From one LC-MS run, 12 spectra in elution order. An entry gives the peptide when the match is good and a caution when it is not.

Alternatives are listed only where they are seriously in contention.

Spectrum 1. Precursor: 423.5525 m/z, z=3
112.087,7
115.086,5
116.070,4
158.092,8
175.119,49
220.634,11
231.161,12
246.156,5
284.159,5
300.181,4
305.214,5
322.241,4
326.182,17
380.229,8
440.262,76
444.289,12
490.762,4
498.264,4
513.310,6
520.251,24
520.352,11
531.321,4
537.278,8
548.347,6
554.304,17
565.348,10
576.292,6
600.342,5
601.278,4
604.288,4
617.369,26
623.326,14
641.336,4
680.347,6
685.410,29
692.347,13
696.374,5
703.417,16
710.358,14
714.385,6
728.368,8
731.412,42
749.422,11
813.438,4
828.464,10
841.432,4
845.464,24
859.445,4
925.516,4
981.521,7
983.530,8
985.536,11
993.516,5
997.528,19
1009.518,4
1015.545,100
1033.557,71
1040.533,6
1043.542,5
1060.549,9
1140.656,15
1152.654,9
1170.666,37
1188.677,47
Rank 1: (+304.21)-RSS(+79.97)NPPAR
Reliability: 98%
Fragment annotation:
175.119,y1 +R
246.156,y2 +A
440.262,y4 +PP
220.634,y4^2
554.304,y5 +N
231.161,b1^2 +(+304.21)-R
548.347,b2 +S
158.092,y1-NH3
326.182,y3-NH3
537.278,y5-NH3
623.326,y6-H3PO4
710.358,y7-H3PO4
531.321,b2-NH3
617.369,b3-H3PO4
731.412,b4-H3PO4
828.464,b5-H3PO4
925.516,b6-H3PO4
520.352,a2
112.087,immonium R-NH3
305.214,tag ion

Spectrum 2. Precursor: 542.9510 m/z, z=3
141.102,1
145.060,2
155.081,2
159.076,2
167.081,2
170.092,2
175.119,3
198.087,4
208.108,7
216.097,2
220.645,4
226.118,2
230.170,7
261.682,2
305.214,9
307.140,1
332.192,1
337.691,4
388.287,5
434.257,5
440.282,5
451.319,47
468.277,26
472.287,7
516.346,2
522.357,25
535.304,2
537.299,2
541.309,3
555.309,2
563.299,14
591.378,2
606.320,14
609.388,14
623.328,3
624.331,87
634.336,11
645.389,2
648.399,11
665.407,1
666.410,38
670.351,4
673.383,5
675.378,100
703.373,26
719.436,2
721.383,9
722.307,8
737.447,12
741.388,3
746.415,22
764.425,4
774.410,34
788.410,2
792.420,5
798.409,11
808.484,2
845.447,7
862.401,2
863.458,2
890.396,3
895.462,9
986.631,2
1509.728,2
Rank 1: (+304.21)-YSS(+79.97)PAAGSAK(+304.21)
Reliability: 98%
Fragment annotation:
451.319,y1 +K(+304.21)
522.357,y2 +A
261.682,y2^2
609.388,y3 +S
666.410,y4 +G
737.447,y5 +A
808.484,y6 +A
468.277,b1 +(+304.21)-Y
555.309,b2 +S
722.307,b3 +S(+79.97)
890.396,b5 +PA
591.378,y3-H2O
648.399,y4-H2O
719.436,y5-H2O
537.299,b2-H2O
624.331,b3-H3PO4
721.383,b4-H3PO4
792.420,b5-H3PO4
863.458,b6-H3PO4
440.282,a1
862.401,a5
145.060,int GS
159.076,int SA
198.087,int AGS-H2O
216.097,int AGS
305.214,tag ion

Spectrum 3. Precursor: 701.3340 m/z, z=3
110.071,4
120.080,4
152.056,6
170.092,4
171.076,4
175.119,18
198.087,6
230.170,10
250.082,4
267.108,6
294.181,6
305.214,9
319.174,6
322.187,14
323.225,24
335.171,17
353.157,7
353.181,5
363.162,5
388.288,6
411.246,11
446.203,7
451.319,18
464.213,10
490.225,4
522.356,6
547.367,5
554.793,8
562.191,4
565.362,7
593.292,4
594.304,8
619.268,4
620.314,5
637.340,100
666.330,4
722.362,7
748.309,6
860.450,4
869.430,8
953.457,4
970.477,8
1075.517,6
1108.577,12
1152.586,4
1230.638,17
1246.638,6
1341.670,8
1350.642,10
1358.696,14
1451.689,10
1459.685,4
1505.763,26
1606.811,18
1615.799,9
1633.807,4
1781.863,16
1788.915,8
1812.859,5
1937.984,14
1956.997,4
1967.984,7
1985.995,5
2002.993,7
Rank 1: (+304.21)-QS(+79.97)SLTFQSSDPEHVR
Reliability: 30%
Competing matches: (+304.21)-QSS(+79.97)LTFQSSDPEHVR (20%); (+304.21)-QSSLT(+79.97)FQSSDPEHVR (20%); (+304.21)-QSSLTFQSS(+79.97)DPEHVR (10%); none of these (20%)
Localization is not certain.
Fragment annotation, assuming the first:
175.119,y1 +R
411.246,y3 +HV
637.340,y5 +PE
319.174,y5^2
620.314,y5-NH3
464.213,int TFQS
110.071,immonium H
120.080,immonium F
305.214,tag ion

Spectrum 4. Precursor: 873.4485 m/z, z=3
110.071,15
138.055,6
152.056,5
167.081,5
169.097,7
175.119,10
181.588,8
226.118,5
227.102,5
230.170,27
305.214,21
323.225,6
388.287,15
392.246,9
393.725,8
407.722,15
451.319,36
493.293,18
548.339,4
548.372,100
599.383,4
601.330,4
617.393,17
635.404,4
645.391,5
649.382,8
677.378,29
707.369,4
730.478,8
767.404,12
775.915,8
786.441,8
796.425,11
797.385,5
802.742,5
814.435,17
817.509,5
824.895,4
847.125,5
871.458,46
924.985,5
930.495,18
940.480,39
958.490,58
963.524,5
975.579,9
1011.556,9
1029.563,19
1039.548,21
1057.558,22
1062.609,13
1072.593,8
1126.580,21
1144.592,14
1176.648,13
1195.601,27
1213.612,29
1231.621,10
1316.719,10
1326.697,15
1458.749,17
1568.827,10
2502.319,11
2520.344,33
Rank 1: (+304.21)-STPSHGSVSSLNSTGSLS(+79.97)PK(+304.21)
Reliability: 75%
Competing matches: (+304.21)-STPSHGSVSSLNSTGS(+79.97)LSPK(+304.21) (20%)
Localization is not certain.
Fragment annotation, assuming the first:
451.319,y1 +K(+304.21)
548.372,y2 +P
392.246,b1 +(+304.21)-S
493.293,b2 +T
677.378,b4 +PS
814.435,b5 +H
407.722,b5^2
871.458,b6 +G
958.490,b7 +S
1057.558,b8 +V
1144.592,b9 +S
1231.621,b10 +S
1458.749,b12 +LN
617.393,y3-H3PO4
730.478,y4-H3PO4
817.509,y5-H3PO4
975.579,y7-H3PO4
1062.609,y8-H3PO4
1176.648,y9-H3PO4
796.425,b5-H2O
940.480,b7-H2O
1039.548,b8-H2O
1126.580,b9-H2O
1213.612,b10-H2O
1326.697,b11-H2O
649.382,a4
786.441,a5
930.495,a7
1029.563,a8
110.071,immonium H
305.214,tag ion

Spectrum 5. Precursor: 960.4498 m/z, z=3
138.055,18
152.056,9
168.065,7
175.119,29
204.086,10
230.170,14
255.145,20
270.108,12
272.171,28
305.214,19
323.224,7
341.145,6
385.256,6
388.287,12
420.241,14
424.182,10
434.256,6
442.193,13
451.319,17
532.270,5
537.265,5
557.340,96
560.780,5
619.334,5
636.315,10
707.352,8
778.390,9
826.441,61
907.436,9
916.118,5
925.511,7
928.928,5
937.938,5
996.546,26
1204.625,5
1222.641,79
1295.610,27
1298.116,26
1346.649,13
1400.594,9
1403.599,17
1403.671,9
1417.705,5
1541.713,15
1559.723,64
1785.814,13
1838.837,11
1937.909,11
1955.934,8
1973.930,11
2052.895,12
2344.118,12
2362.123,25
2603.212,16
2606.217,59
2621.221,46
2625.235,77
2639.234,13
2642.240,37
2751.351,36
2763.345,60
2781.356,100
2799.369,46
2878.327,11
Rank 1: (+304.21)-DSEAAERGPEGSS(+79.97)PEAVPGDATIPR
Reliability: 90%
Competing matches: (+304.21)-DSEAAERGPEGS(+79.97)SPEAVPGDATIPR (10%)
Localization is not certain.
Fragment annotation, assuming the first:
175.119,y1 +R
272.171,y2 +P
385.256,y3 +I
557.340,y5 +AT
826.441,y8 +PGD
925.511,y9 +V
996.546,y10 +A
1222.641,y12 +PE
420.241,b1 +(+304.21)-D
636.315,b3 +SE
707.352,b4 +A
778.390,b5 +A
907.436,b6 +E
532.270,b7^2 +R
560.780,b8^2 +G
1346.649,b10 +PE
1403.671,b11 +G
255.145,y2-NH3
1204.625,y12-H2O
2362.123,y24-H3PO4
1559.723,b13-H3PO4
1785.814,b15-H3PO4
928.928,b16-H3PO4^2
1955.934,b17-H3PO4
270.108,int PGD
341.145,int GPEG
442.193,int PGDAT
305.214,tag ion

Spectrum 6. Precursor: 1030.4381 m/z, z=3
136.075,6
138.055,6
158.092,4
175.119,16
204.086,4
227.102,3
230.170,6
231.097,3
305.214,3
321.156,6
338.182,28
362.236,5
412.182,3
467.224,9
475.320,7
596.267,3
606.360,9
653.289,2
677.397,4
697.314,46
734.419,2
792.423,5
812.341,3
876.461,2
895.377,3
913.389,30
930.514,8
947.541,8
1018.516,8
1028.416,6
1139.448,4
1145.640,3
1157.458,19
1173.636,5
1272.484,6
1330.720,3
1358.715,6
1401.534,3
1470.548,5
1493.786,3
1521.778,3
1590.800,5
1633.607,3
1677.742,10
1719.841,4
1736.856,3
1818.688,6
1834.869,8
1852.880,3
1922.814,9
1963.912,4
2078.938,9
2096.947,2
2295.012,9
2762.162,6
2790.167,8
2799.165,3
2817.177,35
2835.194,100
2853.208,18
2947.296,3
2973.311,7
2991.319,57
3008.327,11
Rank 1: (+304.21)-GLMAGGRPEGQYS(+79.97)EDEDTDTEEYR
Reliability: 99%
Fragment annotation:
175.119,y1 +R
338.182,y2 +Y
467.224,y3 +E
596.267,y4 +E
697.314,y5 +T
812.341,y6 +D
913.389,y7 +T
1028.416,y8 +D
1157.458,y9 +E
1272.484,y10 +D
1401.534,y11 +E
362.236,b1 +(+304.21)-G
475.320,b2 +L
606.360,b3 +M
677.397,b4 +A
734.419,b5 +G
947.541,b7 +GR
1173.636,b9 +PE
1358.715,b11 +GQ
1521.778,b12 +Y
158.092,y1-NH3
321.156,y2-NH3
895.377,y7-H2O
1139.448,y9-H2O
1470.548,y12-H3PO4
1633.607,y13-H3PO4
1818.688,y15-H3PO4
930.514,b7-NH3
1590.800,b13-H3PO4
1719.841,b14-H3PO4
1834.869,b15-H3PO4
1963.912,b16-H3PO4
2078.938,b17-H3PO4
2295.012,b19-H3PO4
1145.640,a9
1330.720,a11
1493.786,a12
227.102,int PE
231.097,int TE
412.182,int PEGQ
136.075,immonium Y
305.214,tag ion

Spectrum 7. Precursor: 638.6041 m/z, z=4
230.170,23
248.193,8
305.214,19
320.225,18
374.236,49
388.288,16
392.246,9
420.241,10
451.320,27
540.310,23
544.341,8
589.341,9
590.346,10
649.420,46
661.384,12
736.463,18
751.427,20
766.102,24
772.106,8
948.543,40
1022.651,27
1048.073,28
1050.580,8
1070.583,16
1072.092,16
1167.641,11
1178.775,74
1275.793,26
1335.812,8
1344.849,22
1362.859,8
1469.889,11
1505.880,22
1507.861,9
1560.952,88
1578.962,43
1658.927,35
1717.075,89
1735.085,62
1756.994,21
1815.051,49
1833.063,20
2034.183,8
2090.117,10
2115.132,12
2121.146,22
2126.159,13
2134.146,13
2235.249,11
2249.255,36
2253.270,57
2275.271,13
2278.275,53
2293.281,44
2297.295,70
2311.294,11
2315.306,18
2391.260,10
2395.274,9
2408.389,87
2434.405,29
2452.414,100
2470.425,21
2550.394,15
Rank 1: (+304.21)-DGLALEK(+304.21)TS(+79.97)PDREK(+304.21)
Reliability: 80%
Competing matches: (+304.21)-DGLALEK(+304.21)T(+79.97)SPDREK(+304.21) (10%)
Localization is not certain.
Fragment annotation, assuming the first:
451.320,y1 +K(+304.21)
736.463,y3 +RE
948.543,y5 +PD
420.241,b1 +(+304.21)-D
590.346,b3 +GL
661.384,b4 +A
1335.812,b7 +LEK(+304.21)
2034.183,y13-H3PO4
2115.132,y13-NH3
1505.880,b9-H3PO4
392.246,a1
305.214,tag ion

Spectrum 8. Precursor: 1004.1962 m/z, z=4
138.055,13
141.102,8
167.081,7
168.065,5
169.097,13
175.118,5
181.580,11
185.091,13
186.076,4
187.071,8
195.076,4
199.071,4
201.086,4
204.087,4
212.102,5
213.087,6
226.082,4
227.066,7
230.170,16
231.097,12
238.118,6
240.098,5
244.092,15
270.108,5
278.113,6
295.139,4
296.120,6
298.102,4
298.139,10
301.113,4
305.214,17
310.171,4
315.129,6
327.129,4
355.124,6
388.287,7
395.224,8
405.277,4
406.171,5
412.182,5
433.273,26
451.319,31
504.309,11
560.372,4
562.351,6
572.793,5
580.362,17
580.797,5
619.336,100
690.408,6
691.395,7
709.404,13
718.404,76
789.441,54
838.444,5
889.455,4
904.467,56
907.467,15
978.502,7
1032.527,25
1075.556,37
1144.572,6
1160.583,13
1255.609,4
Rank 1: (+304.21)-QADVADQQTTELPAENGETENQS(+79.97)PAS(+79.97)EEEK(+304.21)
Reliability: 70%
Competing matches: (+304.21)-QADVADQQTT(+79.97)ELPAENGETENQSPAS(+79.97)EEEK(+304.21) (10%); (+304.21)-QADVADQQTTELPAENGET(+79.97)ENQSPAS(+79.97)EEEK(+304.21) (10%); (+304.21)-QADVADQQT(+79.97)TELPAENGETENQSPAS(+79.97)EEEK(+304.21) (10%)
Localization is not certain.
Fragment annotation, assuming the first:
451.319,y1 +K(+304.21)
580.362,y2 +E
709.404,y3 +E
838.444,y4 +E
433.273,b1 +(+304.21)-Q
504.309,b2 +A
619.336,b3 +D
718.404,b4 +V
789.441,b5 +A
904.467,b6 +D
1032.527,b7 +Q
1160.583,b8 +Q
562.351,y2-H2O
691.395,y3-H2O
907.467,y5-H3PO4
978.502,y6-H3PO4
1075.556,y7-H3PO4
405.277,a1
690.408,a4
141.102,int PA-CO
169.097,int PA
187.071,int AD
201.086,int AE
213.087,int TE-H2O
231.097,int TE
244.092,int DQ
298.139,int PAE
301.113,int ENG
315.129,int ADQ
412.182,int PAEN
305.214,tag ion

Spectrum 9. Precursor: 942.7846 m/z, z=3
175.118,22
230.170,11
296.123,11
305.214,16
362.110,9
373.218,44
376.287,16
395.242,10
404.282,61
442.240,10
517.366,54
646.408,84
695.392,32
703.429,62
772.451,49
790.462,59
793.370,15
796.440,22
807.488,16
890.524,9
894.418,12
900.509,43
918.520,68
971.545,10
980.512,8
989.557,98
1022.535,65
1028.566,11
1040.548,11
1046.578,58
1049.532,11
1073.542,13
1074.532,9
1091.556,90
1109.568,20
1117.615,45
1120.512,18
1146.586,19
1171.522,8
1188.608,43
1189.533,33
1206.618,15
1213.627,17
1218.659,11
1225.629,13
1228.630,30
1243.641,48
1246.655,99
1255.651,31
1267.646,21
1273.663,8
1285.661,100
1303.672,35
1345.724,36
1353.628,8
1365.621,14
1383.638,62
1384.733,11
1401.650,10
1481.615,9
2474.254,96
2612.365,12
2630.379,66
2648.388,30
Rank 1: (+304.21)-VLEGSQAGAEVPPS(+79.97)PETPRS(+79.97)PTR
Reliability: 98%
Fragment annotation:
175.118,y1 +R
373.218,y3 +PT
793.370,y6 +PRS(+79.97)
894.418,y7 +T
1120.512,y9 +PE
1481.615,y12 +PPS(+79.97)
404.282,b1 +(+304.21)-V
517.366,b2 +L
646.408,b3 +E
703.429,b4 +G
790.462,b5 +S
918.520,b6 +Q
989.557,b7 +A
1046.578,b8 +G
1117.615,b9 +A
1246.655,b10 +E
1345.724,b11 +V
442.240,y4-H3PO4
695.392,y6-H3PO4
796.440,y7-H3PO4
1022.535,y9-H3PO4
1189.533,y10-H3PO4
1383.638,y12-H3PO4
772.451,b5-H2O
900.509,b6-H2O
971.545,b7-H2O
1028.566,b8-H2O
376.287,a1
890.524,a6
1218.659,a10
362.110,int PPS(+79.97)
305.214,tag ion

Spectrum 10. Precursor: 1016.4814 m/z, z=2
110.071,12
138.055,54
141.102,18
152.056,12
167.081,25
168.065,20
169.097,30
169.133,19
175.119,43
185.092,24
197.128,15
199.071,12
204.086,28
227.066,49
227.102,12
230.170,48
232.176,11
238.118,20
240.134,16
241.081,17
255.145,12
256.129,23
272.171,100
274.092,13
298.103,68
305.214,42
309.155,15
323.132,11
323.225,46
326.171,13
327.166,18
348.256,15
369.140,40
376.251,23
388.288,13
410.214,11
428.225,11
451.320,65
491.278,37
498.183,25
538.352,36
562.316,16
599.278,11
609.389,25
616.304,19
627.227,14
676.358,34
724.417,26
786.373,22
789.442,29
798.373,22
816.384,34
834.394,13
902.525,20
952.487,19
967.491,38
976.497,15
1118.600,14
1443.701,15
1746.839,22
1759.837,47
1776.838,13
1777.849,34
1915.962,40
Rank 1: (+304.21)-ADANLLTDTGTESS(+79.97)PR
Reliability: 85%
Competing matches: (+304.21)-ADANLLTDTGTES(+79.97)SPR (10%)
Localization is not certain.
Fragment annotation, assuming the first:
175.119,y1 +R
272.171,y2 +P
376.251,b1 +(+304.21)-A
491.278,b2 +D
562.316,b3 +A
676.358,b4 +N
789.442,b5 +L
902.525,b6 +L
1118.600,b8 +TD
255.145,y2-NH3
428.225,y4-H3PO4
816.384,y8-H3PO4
1443.701,y14-H3PO4
348.256,a1
967.491,precursor-H3PO4^2
305.214,tag ion

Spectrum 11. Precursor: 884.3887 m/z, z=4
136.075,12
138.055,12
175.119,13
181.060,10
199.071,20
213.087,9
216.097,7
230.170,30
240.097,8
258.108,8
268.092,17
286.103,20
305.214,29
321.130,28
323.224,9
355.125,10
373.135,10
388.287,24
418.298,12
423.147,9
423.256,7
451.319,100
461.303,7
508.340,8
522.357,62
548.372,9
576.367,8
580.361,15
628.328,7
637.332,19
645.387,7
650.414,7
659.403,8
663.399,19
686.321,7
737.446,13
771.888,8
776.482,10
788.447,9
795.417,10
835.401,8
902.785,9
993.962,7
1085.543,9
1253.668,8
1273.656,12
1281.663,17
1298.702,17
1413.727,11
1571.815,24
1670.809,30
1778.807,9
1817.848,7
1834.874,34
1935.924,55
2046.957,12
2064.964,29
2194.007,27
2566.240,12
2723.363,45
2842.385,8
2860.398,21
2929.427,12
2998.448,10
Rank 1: (+42.01)-S(+79.97)SSSSSS(+79.97)PK(+304.21)EETYEEDREFESQAK(+304.21)
Reliability: 25%
Competing matches: (+42.01)-SS(+79.97)SSSSS(+79.97)PK(+304.21)EETYEEDREFESQAK(+304.21) (20%); (+42.01)-SSS(+79.97)SSSS(+79.97)PK(+304.21)EETYEEDREFESQAK(+304.21) (10%); (+42.01)-S(+79.97)SSSSS(+79.97)SPK(+304.21)EETYEEDREFESQAK(+304.21) (5%); none of these (40%)
Localization is not certain.
Fragment annotation, assuming the first:
451.319,y1 +K(+304.21)
522.357,y2 +A
650.414,y3 +Q
737.446,y4 +S
1298.702,y8
1413.727,y9 +D
771.888,y10^2 +E
1834.874,y12 +YE
1935.924,y13 +T
2064.964,y14 +E
2194.007,y15 +E
2723.363,y17 +PK(+304.21)
1281.663,y8-NH3
1817.848,y12-NH3
2046.957,y14-H2O
199.071,b2-H3PO4
286.103,b3-H3PO4
373.135,b4-H3PO4
216.097,int SQ
659.403,int PK(+304.21)E
788.447,int PK(+304.21)EE
136.075,immonium Y
305.214,tag ion

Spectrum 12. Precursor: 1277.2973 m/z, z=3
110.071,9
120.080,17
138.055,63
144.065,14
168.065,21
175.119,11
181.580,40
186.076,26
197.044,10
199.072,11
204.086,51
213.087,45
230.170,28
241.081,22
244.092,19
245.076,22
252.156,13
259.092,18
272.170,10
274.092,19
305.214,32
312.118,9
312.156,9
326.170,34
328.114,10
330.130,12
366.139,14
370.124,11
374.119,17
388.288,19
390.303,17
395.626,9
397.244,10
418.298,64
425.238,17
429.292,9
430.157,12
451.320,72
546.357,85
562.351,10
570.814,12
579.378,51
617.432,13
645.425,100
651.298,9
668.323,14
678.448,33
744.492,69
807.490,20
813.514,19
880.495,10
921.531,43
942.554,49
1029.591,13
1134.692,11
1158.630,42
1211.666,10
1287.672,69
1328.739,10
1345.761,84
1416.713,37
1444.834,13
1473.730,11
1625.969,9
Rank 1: (+304.21)-LQVVS(+79.97)ESEEEGGADEEEALVPDIVNEVQK(+304.21)
Reliability: 80%
Competing matches: (+304.21)-LQVVSES(+79.97)EEEGGADEEEALVPDIVNEVQK(+304.21) (20%)
Localization is not certain.
Fragment annotation, assuming the first:
451.320,y1 +K(+304.21)
579.378,y2 +Q
678.448,y3 +V
807.490,y4 +E
921.531,y5 +N
1345.761,y9
1444.834,y10 +V
418.298,b1 +(+304.21)-L
546.357,b2 +Q
645.425,b3 +V
744.492,b4 +V
562.351,y2-NH3
1328.739,y9-NH3
813.514,b5-H3PO4
942.554,b6-H3PO4
1029.591,b7-H3PO4
1158.630,b8-H3PO4
1287.672,b9-H3PO4
1416.713,b10-H3PO4
1473.730,b11-H3PO4
390.303,a1
617.432,a3
213.087,int PD
241.081,int EE-H2O
244.092,int NE
245.076,int DE
259.092,int EE
312.118,int EEA-H2O
312.156,int VPD
326.170,int PDI
330.130,int EEA
374.119,int DEE
425.238,int LVPD
668.323,int PDIVNE
305.214,tag ion

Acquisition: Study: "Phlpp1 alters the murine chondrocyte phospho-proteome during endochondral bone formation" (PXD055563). The analysed material came from Mus musculus. Sample details: material: chondrocytes; extract: phosphopeptide enriched (Fe-NTA); fraction: 11. Digestion: trypsin. Mass spectrometer: Orbitrap Fusion Lumos.